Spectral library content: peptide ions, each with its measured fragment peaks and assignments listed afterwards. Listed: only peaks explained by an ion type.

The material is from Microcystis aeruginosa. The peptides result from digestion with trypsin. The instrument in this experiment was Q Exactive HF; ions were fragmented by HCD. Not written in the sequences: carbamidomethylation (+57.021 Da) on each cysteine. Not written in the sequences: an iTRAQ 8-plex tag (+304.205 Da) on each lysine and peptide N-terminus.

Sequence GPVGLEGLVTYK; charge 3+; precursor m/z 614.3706
102.055 , 22 "Imm-E"
136.076 , 48 "Imm-Y"
300.154 , 12 "int. GLE"
305.209 , 26 "cleaved tag"
362.231 , 40 "b_1"
451.315 , 100 "y_1"
530.355 , 9 "a_3"
558.352 , 36 "b_3"
700.464 , 9 "a_5"
715.425 , 52 "y_3"
728.458 , 36 "b_5"
814.491 , 17 "y_4"
857.499 , 19 "b_6"
914.521 , 91 "b_7"
999.605 , 12 "a_8"
1027.602 , 21 "b_8"
Estimated probability: 0.99

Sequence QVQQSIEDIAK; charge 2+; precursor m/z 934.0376
305.209 , 54 "cleaved tag"
405.276 , 16 "a_1"
433.268 , 100 "b_1"
451.315 , 81 "y_1"
504.340 , 11 "a_2"
522.353 , 22 "y_2"
532.337 , 33 "b_2"
635.441 , 17 "y_3"
660.396 , 25 "b_3"
788.456 , 17 "b_4"
875.492 , 12 "b_5"
1232.640 , 22 "b_8"
1416.757 , 7 "b_10"
Estimated probability: 0.99

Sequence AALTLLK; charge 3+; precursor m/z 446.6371
282.705 , 5 "y_2^2"
305.211 , 23 "cleaved tag"
348.254 , 4 "a_1"
376.248 , 67 "b_1"
451.316 , 100 "y_1"
560.369 , 34 "b_3"
564.401 , 34 "y_2"
643.406 , 47 "b_4-H2O"
661.417 , 21 "b_4"
677.489 , 5 "y_3"
Estimated probability: 0.95

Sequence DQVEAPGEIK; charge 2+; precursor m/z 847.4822
226.118 , 5 "int. APG"
284.124 , 19 "int. PGE"
305.210 , 25 "cleaved tag"
397.206 , 8 "int. VEAP"
420.237 , 100 "b_1"
451.316 , 59 "y_1"
520.301 , 10 "a_2"
548.295 , 51 "b_2"
564.398 , 16 "y_2"
619.371 , 13 "a_3"
647.363 , 31 "b_3"
748.409 , 6 "a_4"
776.407 , 59 "b_4"
918.552 , 11 "y_6"
1130.563 , 14 "b_8"
Estimated probability: 0.99

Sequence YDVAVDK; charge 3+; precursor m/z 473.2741
136.076 , 57 "Imm-Y"
305.209 , 35 "cleaved tag"
440.277 , 9 "a_1"
451.315 , 90 "y_1"
468.274 , 20 "b_1"
566.341 , 34 "y_2"
583.300 , 100 "b_2"
665.409 , 8 "y_3"
682.368 , 33 "b_3"
753.406 , 16 "b_4"
Estimated probability: 0.98